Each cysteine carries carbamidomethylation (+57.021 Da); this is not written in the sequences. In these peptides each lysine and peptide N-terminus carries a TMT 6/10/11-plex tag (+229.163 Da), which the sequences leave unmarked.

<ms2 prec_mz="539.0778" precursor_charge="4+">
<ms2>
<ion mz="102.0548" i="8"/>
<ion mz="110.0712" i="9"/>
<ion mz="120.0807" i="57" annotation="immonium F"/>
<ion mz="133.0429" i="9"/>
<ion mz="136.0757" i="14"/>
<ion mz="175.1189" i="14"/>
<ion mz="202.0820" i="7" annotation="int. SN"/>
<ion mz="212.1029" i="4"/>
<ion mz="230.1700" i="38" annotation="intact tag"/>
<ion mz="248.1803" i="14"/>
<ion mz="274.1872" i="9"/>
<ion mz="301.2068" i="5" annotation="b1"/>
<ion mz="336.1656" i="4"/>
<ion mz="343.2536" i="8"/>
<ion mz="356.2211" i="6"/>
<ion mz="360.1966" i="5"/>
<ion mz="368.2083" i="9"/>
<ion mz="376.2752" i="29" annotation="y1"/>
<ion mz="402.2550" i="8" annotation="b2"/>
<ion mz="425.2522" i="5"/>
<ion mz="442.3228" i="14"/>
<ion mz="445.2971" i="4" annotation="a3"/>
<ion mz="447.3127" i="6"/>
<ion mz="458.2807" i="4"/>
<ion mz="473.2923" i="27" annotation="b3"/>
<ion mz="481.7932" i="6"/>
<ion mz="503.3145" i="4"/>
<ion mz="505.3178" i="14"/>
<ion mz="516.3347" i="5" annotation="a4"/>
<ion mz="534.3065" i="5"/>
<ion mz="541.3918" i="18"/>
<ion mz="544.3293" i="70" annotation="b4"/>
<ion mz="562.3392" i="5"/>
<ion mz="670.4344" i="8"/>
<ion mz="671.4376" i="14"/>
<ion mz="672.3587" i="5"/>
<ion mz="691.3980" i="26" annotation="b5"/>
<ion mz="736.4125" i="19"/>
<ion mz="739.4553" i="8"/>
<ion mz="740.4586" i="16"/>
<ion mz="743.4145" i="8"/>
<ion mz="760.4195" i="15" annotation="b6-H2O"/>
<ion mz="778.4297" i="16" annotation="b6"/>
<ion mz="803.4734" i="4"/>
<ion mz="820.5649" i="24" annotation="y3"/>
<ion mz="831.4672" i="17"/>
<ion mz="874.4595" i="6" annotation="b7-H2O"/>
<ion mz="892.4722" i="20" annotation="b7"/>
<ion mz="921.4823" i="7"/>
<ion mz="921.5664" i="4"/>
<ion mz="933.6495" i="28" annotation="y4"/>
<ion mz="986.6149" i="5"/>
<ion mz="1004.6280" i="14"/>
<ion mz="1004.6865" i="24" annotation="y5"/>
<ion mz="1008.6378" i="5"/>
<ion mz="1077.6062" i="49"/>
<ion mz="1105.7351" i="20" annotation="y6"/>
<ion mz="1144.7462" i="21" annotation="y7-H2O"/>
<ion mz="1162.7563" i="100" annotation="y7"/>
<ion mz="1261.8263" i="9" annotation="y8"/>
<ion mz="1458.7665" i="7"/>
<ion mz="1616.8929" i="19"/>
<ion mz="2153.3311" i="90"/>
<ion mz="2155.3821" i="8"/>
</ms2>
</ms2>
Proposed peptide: ATAAFSNVGTAISKK (almost certain)
PTMs: only the fixed ones | Theoretical neutral mass: 2152.2824 Da | Cleavages seen: 13 of 14 | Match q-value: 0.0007 | Precursor neutral mass: 2152.282 Da | Order not shown by the fragments: S13-K14

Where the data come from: Taxon: Homo sapiens. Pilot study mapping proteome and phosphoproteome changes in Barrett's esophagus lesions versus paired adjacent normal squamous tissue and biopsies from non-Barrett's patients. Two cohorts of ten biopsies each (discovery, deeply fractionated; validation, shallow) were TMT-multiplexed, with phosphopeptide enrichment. The sample: material: esophageal biopsy; multiplexed: Barrett's esophagus, paired adjacent normal and non-Barrett's control biopsies. Protease: trypsin. Spectra from Q Exactive HF-X. Multiply charged fragments may be listed at their singly charged m/z, since the data were charge-deconvoluted.